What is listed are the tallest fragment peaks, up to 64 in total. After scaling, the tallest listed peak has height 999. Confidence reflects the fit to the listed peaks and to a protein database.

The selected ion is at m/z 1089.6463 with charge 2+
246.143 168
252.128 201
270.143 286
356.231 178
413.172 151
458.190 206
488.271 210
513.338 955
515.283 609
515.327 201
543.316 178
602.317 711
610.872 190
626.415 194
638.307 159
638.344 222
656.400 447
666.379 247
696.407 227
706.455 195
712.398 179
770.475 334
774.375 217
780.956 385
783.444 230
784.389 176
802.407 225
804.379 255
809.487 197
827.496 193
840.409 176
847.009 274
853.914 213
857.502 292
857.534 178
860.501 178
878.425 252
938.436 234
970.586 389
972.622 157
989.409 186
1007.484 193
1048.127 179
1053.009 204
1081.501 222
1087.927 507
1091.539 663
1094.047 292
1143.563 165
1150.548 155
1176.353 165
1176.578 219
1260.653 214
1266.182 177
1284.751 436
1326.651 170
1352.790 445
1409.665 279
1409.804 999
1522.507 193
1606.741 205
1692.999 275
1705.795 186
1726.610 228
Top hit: TTLAVGIIGPGLIGGTLLDQIR [low]
Measured neutral mass: 2177.278 Da
Annotation: 1352.790 = y13; 1409.804 = y14; 1692.999 = y17; 847.009 = y17++; 543.316 = b6; 656.400 = b7; 696.407 = y14-H2O++; 809.487 = y16-H2O++

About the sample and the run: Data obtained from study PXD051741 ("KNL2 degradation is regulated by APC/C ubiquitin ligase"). Sampled organism(s): Arabidopsis thaliana. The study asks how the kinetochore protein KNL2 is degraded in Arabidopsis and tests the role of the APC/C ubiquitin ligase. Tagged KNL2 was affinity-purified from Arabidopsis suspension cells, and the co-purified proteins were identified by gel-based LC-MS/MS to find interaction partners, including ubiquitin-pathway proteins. Sample details: extract: IgG bead affinity purification, in-gel tryptic digest. Enzymatic digestion was performed using trypsin. Mass spectrometer: maXis.